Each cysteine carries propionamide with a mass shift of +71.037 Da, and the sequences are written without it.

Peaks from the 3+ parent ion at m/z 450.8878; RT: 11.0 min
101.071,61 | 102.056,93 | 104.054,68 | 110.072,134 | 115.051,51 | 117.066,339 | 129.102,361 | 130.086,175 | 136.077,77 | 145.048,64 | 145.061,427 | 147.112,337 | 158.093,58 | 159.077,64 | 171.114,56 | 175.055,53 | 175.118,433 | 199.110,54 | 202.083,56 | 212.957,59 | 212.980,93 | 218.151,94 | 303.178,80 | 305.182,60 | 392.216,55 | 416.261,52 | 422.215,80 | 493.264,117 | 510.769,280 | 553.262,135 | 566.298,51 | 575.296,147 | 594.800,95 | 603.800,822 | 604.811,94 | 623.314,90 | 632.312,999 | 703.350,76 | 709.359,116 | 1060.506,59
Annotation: Imm-E at 102.056, GG internal at 115.051, a2 at 117.066, y1-H2O at 129.102, y1-NH3 at 130.086, b2 at 145.061, y1 at 147.112, SA internal at 159.077, b3 at 202.083, y2 at 218.151, y3 at 305.182, y4 at 392.216, y5 at 493.264, y9^2+ at 510.769, y10^2+ at 575.296, y11-H2O^2+ at 594.800, y11^2+ at 603.800, y12-H2O^2+ at 623.314, y12^2+ at 632.312
Proposed peptide: SGGEERLETSSAK (0.99)
Modifications: none
Error: -0.5 ppm
Explained intensity: 70%
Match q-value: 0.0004
Source protein: Long-chain specific acyl-CoA dehydrogenase, mitochondrial (ACADL, A0AAA9U0U6)
Residues: 33-45
Taxon: Bos taurus
Residues the ladder does not order: E5-E8

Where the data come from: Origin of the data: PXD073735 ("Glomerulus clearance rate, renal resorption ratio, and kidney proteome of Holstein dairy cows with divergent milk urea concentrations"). Sample origin: Bos taurus. Recorded for this sample: strain: German Holstein; material: kidney cortex and medulla; medium: total mixed ration, 15% crude protein. Digestion protease: trypsin. Instrument: Q Exactive HF.